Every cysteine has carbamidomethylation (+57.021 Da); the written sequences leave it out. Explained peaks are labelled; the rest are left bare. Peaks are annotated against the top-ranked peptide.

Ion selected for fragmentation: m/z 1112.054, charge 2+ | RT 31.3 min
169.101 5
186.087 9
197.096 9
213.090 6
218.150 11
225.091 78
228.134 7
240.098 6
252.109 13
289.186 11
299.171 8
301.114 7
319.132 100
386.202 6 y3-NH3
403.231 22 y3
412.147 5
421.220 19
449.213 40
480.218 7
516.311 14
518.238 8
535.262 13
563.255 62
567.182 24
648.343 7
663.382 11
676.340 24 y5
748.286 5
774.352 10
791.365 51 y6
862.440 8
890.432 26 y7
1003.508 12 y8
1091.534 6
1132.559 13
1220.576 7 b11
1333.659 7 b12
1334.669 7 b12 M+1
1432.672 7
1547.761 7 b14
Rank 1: FICSGNTMPIVLVDWSDIR 75% or anything else 25%
Neutral mass: 2222.093 Da

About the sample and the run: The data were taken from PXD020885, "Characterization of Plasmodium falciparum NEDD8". The analysed material came from Saccharomyces cerevisiae. Conditions of this sample: strain: BY4741; material: anti-HA immunoprecipitate of cell lysate; genotype: wild type; treatment: anti-HA immunoprecipitation; medium: YPD; extract: in-gel tryptic digest. Digestion was done with trypsin. MS2 spectra: HCD, acquired on Q Exactive HF.